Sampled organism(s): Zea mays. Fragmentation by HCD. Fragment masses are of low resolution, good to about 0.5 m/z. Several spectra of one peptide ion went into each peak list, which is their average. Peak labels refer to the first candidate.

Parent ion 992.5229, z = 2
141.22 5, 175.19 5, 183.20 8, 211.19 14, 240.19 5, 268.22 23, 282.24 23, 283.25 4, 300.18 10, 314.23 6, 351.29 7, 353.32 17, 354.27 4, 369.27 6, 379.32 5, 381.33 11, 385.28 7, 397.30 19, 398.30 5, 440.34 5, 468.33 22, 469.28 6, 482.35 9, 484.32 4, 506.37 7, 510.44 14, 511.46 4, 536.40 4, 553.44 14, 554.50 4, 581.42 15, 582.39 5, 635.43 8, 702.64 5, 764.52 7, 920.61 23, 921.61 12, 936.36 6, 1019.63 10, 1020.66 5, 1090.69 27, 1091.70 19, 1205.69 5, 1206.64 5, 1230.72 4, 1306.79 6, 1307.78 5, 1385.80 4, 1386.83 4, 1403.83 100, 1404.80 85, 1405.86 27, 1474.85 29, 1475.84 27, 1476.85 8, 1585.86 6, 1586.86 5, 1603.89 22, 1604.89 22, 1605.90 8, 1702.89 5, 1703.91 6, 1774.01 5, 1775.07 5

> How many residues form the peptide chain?
Residue count: 19.

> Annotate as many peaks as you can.
ion	m/z
y1	175.19
y4	506.37
y5	635.43
y6	764.52
y8	920.61
y9	1019.63
y10	1090.69
y11	1205.69
y12	1306.79
y13	1403.83
y13^2	702.64
y14	1474.85
y15	1603.89
y16	1702.89
y17	1774.01
b2	211.19
b3	282.24
b4	381.33
b5	510.44
b6	581.42
y13-H2O	1385.80
y15-H2O	1585.86
a2	183.20
a4	353.32
a5	482.35
a6	553.44
b5+i	511.46
b6+i	582.39
y8+i	921.61
y9+i	1020.66
y10+i	1091.70
y11+i	1206.64
y12+i	1307.78
y13+i	1404.80
y14+i	1475.84
y15+i	1604.89
y16+i	1703.91
y17+i	1775.07

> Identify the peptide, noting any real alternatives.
{"LPAVEAPTDAVGVEEFIAR": 0.99}

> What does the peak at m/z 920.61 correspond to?
The peak at m/z 920.61 belongs to y8, i.e. the last 8 residues (GVEEFIAR), charge 1+.

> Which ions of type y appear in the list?
y1, y4, y5, y6, y8, y9, y10, y11, y12, y13, y14, y15, y16 and y17.

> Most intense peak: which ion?
It is y13 at m/z 1403.83: the last 13 residues (PTDAVGVEEFIAR), charge 1+.